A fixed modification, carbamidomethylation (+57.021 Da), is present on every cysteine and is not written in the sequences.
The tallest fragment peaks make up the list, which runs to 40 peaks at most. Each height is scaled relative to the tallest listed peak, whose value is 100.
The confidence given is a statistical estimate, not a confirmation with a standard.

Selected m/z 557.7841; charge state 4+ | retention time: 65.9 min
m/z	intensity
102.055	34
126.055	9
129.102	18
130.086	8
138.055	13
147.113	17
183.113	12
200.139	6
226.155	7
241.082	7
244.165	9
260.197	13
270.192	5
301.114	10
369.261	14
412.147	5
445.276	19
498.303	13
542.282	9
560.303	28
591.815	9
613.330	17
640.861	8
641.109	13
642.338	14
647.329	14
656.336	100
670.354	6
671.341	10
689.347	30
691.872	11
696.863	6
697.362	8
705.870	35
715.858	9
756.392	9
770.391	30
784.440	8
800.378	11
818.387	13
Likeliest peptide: RIVEN(+0.98)GQERVEVEEDGQLK, probability 99%
Molecular formula: C92H154N28O36; Theoretical neutral mass: 2227.1081 Da; Error: -0.3 ppm; Matched intensity: 81%; Backbone bonds with an ion: 15 of 18
Peak labels: b11^2 656.34, b12^2 705.87, E immonium 102.06, b13^2 770.39, y6 689.35, y5 560.30, y4 445.28, y1-H2O 129.10, b5 613.33, y1 147.11, b3 369.26, y11-H2O^2 642.34, b11-H2O^2 647.33, y7 818.39, y2 260.20, b4 498.30, y7-H2O 800.38, int N(+0.98)GQ 301.11, y6-H2O 671.34, y12^2 715.86, b10^2 591.82, b9^2 542.28, y1-NH3 130.09, b12-NH3^2 697.36, b12-H2O^2 696.86, b6 670.35, b2 270.19

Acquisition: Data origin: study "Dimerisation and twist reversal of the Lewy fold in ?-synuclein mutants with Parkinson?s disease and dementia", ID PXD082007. The specimen is from Homo sapiens. Proteins were digested with trypsin. Peptides were fragmented with HCD.